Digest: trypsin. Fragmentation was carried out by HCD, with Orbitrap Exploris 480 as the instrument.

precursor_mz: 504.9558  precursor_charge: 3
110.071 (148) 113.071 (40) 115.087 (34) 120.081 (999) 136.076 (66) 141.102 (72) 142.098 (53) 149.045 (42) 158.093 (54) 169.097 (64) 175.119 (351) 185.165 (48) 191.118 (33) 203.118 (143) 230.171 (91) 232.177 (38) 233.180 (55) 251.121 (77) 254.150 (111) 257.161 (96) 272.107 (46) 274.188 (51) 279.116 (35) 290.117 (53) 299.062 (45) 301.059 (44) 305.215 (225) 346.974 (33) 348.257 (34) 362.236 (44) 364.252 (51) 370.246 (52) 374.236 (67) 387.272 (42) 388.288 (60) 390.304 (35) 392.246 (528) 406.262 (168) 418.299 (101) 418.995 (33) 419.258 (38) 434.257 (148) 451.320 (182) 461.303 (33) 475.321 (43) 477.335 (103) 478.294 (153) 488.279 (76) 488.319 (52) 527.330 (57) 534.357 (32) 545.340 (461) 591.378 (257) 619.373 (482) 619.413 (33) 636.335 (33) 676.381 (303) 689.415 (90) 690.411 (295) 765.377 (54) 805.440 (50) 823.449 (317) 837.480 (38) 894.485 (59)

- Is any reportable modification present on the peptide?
  Yes, namely a TMTpro tag on the N-terminus.

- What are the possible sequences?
  [TMTpro]-SNIAFMGTLVR 99%

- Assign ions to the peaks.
  120.081 imm. F
158.093 y1-17
175.119 y1
251.121 int. FM-28
257.161 y2-17
272.107 int. MGT-18
274.188 y2
279.116 int. FM
290.117 int. MGT
305.215 cleaved tag
364.252 a1
370.246 y3-17
387.272 y3
392.246 b1
478.294 a2
488.279 b2-18
488.319 y4
527.330 y5-18
545.340 y5
591.378 a3
619.373 b3
676.381 y6
690.411 b4
805.440 y7-18
823.449 y7
837.480 b5
894.485 y8

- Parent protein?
  Calcium-transporting ATPase type 2C member 1 (ATP2C1, P98194), residues 214 to 224.